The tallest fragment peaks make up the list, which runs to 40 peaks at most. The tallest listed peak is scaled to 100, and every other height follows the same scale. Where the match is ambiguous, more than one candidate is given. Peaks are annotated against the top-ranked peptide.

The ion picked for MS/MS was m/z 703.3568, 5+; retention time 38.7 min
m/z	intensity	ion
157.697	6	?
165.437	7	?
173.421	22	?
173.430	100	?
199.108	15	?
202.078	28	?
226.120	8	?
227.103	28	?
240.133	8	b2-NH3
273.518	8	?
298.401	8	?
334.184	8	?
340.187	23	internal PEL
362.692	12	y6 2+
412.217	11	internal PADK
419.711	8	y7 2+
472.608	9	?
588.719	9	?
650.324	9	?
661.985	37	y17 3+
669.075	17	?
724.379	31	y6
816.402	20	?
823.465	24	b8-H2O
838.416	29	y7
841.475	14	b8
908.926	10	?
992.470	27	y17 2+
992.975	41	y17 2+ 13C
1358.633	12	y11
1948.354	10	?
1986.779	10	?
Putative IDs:
1. QKDGLSLVPELYSVPADKVDEEYVNPHSVER (tentative, 60%)

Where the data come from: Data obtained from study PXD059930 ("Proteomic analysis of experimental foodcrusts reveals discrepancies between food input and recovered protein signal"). Proteolysis: trypsin. Note that the data were acquired on Orbitrap Fusion with HCD fragmentation.